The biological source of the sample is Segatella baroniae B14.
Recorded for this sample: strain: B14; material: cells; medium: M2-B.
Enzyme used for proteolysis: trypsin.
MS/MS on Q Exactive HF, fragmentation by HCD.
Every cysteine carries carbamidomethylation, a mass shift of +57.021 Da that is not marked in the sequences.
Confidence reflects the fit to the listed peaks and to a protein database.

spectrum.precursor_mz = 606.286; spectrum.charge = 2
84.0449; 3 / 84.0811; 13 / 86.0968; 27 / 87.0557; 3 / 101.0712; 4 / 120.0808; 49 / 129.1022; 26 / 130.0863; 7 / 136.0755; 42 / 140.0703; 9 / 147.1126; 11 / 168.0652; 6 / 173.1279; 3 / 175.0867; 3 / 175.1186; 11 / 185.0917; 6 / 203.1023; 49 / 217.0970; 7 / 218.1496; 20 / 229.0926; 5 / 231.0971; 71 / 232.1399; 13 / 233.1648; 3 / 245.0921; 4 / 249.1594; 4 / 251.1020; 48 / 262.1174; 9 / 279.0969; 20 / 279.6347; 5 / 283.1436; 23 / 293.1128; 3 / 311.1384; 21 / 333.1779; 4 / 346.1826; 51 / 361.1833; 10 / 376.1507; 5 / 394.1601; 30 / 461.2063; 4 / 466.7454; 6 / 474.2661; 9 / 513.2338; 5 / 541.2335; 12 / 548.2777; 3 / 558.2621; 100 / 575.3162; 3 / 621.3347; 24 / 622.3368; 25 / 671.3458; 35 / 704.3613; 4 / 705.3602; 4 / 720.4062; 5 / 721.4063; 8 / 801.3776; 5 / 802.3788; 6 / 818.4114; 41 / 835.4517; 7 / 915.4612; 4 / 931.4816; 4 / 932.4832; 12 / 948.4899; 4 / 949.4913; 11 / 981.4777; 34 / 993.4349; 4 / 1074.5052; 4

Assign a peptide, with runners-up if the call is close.
- TEYFLPDGNR	0.99

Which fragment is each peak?
* 175.1186 = y1
* 346.1826 = y3
* 461.2063 = y4
* 558.2621 = y5
* 279.6347 = y5 2+
* 671.3458 = y6
* 818.4114 = y7
* 981.4777 = y8
* 231.0971 = b2
* 394.1601 = b3
* 541.2335 = b4
* 376.1507 = b3-H2O
* 203.1023 = a2
* 513.2338 = a4
* 283.1436 = int YF-CO
* 293.1128 = int EY
* 311.1384 = int YF
* 84.0449 = imm E-H2O
* 86.0968 = imm L/I
* 87.0557 = imm N
* 120.0808 = imm F
* 136.0755 = imm Y